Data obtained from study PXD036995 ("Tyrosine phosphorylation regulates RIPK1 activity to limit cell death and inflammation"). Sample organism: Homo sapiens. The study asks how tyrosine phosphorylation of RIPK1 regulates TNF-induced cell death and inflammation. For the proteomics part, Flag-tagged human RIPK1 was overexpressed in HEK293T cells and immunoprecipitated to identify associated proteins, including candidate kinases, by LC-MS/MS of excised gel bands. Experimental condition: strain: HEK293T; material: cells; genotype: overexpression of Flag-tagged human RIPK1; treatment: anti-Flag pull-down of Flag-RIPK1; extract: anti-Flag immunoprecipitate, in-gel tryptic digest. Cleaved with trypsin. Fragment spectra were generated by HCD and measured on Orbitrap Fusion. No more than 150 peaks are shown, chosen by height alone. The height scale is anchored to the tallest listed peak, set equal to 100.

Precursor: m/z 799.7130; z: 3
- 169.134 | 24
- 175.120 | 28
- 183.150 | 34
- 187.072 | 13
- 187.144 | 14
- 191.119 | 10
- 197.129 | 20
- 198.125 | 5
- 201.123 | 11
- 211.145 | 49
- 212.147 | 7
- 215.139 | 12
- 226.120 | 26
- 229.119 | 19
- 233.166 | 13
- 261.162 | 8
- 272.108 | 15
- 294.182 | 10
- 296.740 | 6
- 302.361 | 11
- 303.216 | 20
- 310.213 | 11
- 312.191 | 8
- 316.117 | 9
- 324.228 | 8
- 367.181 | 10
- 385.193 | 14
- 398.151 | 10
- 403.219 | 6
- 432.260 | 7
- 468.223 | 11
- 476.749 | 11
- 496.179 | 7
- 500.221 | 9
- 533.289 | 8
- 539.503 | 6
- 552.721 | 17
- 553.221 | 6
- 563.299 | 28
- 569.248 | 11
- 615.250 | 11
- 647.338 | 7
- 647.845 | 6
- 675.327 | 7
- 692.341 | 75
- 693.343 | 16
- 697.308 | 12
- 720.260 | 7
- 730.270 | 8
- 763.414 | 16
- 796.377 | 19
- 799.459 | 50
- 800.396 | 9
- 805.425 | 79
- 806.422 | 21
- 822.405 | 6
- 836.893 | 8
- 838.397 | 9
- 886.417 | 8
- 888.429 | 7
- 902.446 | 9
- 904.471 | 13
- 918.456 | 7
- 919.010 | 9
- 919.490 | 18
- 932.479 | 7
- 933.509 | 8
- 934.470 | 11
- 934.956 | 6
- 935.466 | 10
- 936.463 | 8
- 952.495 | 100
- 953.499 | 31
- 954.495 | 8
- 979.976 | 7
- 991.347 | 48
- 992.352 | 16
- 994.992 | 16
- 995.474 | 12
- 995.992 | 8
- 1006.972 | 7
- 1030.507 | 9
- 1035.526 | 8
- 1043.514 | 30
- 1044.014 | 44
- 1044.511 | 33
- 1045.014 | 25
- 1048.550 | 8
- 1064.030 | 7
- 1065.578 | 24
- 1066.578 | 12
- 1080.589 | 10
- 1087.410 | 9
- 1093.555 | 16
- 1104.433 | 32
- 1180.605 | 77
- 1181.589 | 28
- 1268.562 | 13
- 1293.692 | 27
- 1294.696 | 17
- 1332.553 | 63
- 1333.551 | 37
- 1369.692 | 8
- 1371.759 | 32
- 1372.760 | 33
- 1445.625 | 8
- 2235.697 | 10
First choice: C[+39.9949]KLDDDM[+15.9949]NLLDIFIEMEKR
Confidence in the match: moderate, 75%
Neutral mass: 2396.117 Da
Ions assigned: 175.120 y1; 201.123 int(LD-CO); 229.119 int(LD); 233.166 int(IF-CO); 261.162 int(IF); 272.108 b2; 303.216 y2; 367.181 b3-H2O; 385.193 b3; 403.219 y6++; 432.260 y3; 476.749 y7++; 496.179 b8++; 500.221 b4; 533.289 y8++; 552.721 b9++; 553.221 b9++ isotope; 563.299 y4; 615.250 b5; 647.338 y10++; 647.845 y10++ isotope; 675.327 y5-NH3; 692.341 y5; 693.343 y5 isotope; 730.270 b6; 805.425 y6; 806.422 y6 isotope; 934.470 y7-H2O; 935.466 y7-H2O isotope; 936.463 y7-H2O 2nd isotope; 952.495 y7; 953.499 y7 isotope; 954.495 y7 2nd isotope; 991.347 b8; 992.352 b8 isotope; 1006.972 y16++; 1048.550 y8-NH3; 1065.578 y8; 1066.578 y8 isotope; 1087.410 b9-NH3; 1104.433 b9; 1180.605 y9; 1293.692 y10; 1294.696 y10 isotope; 1332.553 b11; 1333.551 b11 isotope; 1445.625 b12